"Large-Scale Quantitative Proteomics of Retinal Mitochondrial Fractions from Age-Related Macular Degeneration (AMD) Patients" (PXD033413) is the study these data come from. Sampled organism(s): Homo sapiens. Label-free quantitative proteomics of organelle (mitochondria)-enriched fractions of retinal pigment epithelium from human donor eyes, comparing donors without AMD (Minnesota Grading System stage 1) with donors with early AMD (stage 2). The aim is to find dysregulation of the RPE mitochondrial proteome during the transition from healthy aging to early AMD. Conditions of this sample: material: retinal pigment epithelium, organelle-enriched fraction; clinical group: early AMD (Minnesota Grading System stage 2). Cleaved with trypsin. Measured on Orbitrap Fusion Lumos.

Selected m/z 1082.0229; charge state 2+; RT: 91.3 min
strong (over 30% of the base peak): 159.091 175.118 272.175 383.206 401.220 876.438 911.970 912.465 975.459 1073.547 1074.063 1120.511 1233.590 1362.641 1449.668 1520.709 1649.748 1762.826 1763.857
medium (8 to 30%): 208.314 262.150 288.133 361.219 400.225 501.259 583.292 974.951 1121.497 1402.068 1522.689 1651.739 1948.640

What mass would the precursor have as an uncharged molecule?
The m/z less the proton mass (1.00728), all multiplied by 2, is 2162.031 Da.

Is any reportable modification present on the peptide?
The answer is no.

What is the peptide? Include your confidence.
1) LTWLEASEIEDEEEKVSR, probability 0.99

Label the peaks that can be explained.
159.091	Imm-W
175.118	y1
262.150	y2
288.133	int. TW
361.219	y3
383.206	b3-H2O
401.220	b3
876.438	y7
974.951	y16 2+
975.459	y16 2+ iso1
1120.511	y9
1233.590	y10
1362.641	y11
1449.668	y12
1520.709	y13
1649.748	y14
1762.826	y15

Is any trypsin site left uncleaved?
Cleavage was missed after K15, for a total of 1.

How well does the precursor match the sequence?
Error in ppm: -3.1 (calculated m/z 1082.0262).

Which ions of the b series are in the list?
b3.

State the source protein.
Arf-GAP with Rho-GAP domain, ANK repeat and PH domain-containing protein 1 (ARAP1, Q96P48), residues 1049 to 1066.